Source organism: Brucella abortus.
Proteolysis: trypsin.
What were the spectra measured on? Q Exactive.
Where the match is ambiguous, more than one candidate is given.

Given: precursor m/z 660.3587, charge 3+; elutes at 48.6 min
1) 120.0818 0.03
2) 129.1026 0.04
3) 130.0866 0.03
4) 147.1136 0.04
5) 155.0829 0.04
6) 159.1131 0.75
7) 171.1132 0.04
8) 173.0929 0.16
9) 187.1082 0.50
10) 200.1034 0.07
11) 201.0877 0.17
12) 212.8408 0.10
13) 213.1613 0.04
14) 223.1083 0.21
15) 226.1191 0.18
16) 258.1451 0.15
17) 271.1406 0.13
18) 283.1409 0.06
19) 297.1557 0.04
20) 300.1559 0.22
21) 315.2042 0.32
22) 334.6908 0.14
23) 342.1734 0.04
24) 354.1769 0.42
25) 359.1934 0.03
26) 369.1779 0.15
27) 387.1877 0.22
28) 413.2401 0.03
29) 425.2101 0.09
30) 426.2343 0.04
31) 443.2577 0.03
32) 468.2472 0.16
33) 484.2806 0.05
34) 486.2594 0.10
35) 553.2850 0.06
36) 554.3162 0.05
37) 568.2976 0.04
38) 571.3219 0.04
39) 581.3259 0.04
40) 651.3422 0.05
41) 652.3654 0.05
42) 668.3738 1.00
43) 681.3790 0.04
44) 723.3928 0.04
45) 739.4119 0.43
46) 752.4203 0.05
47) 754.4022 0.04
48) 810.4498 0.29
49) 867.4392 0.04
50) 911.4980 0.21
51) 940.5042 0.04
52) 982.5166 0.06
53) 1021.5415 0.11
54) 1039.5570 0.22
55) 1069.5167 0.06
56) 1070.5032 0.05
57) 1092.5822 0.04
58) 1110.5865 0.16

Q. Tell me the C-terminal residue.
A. Lysine, written K.

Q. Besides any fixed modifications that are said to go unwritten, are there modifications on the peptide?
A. The answer is no.

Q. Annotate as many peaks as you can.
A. {"y1": 147.1136, "y3": 315.2042, "y4": 443.2577, "y5": 571.3219, "y6": 668.3738, "y6²⁺": 334.6908, "y7": 739.4119, "y8": 810.4498, "y9": 911.4980, "y11": 1039.5570, "y12": 1110.5865, "b2": 187.1082, "b3": 258.1451, "b4": 387.1877, "b5": 486.2594, "b10": 940.5042, "y1-H2O": 129.1026, "y1-NH3": 130.0866, "y4-NH3": 426.2343, "y6-NH3": 651.3422, "y11-H2O": 1021.5415, "y12-H2O": 1092.5822, "b4-H2O": 369.1779, "b5-H2O": 468.2472, "b6-H2O": 581.3259, "b7-H2O": 652.3654, "a2": 159.1131, "a4": 359.1934, "int(AT-H2O)": 155.0829, "int(VA)": 171.1132, "int(AT)": 173.0929, "int(AQ)": 200.1034, "int(AE)": 201.0877, "int(VL)": 213.1613, "int(PQ)": 226.1191, "int(AAQ)": 271.1406, "int(APQ)": 297.1557, "int(VAE)": 300.1559, "int(PQQ)": 354.1769, "int(AEVL)": 413.2401}

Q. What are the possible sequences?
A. SVAEVLAAQAGATAAPQQPAK (almost certain)